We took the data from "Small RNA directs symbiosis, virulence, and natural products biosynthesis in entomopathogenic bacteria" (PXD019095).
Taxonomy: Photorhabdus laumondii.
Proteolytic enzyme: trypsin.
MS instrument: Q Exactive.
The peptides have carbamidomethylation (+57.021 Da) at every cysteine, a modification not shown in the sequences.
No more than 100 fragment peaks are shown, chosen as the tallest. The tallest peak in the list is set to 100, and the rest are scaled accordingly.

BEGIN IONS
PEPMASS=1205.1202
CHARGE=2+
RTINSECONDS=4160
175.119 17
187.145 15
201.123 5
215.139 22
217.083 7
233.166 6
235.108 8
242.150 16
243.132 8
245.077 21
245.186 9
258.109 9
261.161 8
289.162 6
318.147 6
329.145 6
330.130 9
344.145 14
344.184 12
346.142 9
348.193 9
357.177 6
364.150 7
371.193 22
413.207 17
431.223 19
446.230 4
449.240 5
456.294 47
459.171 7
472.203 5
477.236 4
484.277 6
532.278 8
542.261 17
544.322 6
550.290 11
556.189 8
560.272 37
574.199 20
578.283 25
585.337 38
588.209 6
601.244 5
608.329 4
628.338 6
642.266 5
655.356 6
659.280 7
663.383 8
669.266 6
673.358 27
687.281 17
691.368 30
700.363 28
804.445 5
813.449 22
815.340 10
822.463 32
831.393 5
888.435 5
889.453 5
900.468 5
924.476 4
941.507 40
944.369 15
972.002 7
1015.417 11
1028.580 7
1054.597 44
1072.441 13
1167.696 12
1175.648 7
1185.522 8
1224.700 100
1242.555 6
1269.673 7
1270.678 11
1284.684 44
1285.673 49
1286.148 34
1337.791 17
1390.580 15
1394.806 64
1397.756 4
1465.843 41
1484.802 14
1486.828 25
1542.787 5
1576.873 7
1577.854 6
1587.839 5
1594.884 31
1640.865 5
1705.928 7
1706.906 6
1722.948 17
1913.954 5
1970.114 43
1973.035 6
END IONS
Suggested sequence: DEVDDLQEAGIGIIQIDEPALR - probable
Modified residues: none
Precursor error: +7.8 ppm
Protein match: 5-methyltetrahydropteroyltriglutamate--homocysteine methyltransferase (metE, Q7MZ74)
Measured neutral mass: 2408.226 Da
Order taken from the database: D1-E2, P19-L21
What each peak is: 175.12 (y1), 456.29 (y4), 585.34 (y5), 700.36 (y6), 813.45 (y7), 941.51 (y8), 1054.60 (y9), 1224.70 (y11), 1337.79 (y12), 1394.81 (y13), 1465.84 (y14), 1594.88 (y15), 1722.95 (y16), 245.08 (b2), 344.15 (b3), 459.17 (b4), 574.20 (b5), 687.28 (b6), 815.34 (b7), 1015.42 (b9), 1072.44 (b10), 1185.52 (b11), 1242.56 (b12), 924.48 (y8-NH3), 1576.87 (y15-H2O), 1577.85 (y15-NH3), 1705.93 (y16-NH3), 556.19 (b5-H2O), 669.27 (b6-H2O), 217.08 (a2), 242.15 (internal LQ), 258.11 (internal QE), 329.15 (internal QEA), 330.13 (internal VDD), 357.18 (internal DLQ), 371.19 (internal LQE), 472.20 (internal DDLQ), 1706.91 (y16-NH3 iso1)